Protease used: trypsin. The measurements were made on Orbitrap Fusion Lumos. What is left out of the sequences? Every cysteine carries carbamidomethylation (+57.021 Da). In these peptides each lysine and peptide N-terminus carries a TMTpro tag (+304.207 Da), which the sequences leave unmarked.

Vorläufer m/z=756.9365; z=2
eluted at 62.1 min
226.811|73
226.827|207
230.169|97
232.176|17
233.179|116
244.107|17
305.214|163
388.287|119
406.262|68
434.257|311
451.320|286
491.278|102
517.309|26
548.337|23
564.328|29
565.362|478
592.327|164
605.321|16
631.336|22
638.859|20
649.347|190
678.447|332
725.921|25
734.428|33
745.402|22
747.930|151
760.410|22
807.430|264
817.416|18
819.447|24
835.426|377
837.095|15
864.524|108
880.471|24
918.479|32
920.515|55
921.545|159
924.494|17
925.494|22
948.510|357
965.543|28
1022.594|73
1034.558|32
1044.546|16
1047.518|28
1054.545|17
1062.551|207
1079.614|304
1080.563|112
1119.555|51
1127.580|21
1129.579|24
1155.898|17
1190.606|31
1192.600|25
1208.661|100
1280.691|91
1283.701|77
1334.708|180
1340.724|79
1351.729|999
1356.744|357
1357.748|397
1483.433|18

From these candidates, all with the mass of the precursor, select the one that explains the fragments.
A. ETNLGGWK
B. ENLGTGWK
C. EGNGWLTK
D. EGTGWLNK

D fits best. For the b and y ions, the match counts are 7 for A, 5 for B, 7 for C and 14 for D.

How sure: very strong
Ions assigned:
* 565.36 = y2
* 835.43 = b5
* 948.51 = b6
* 678.45 = y3
* 434.26 = b1
* 1079.61 = y7
* 451.32 = y1
* 807.43 = a5
* 1062.55 = b7
* 649.35 = b4
* 592.33 = b3
* 305.21 = cleaved tag
* 921.55 = y5
* 747.93 = parent-18(2+)
* 864.52 = y4
* 491.28 = b2
* 1022.59 = y6
* 406.26 = a1
* 920.52 = a6
* 1034.56 = a7
* 564.33 = a3
* 548.34 = y2-17
* 631.34 = b4-18
* 817.42 = b5-18
* 244.11 = int GW
* 1044.55 = b7-18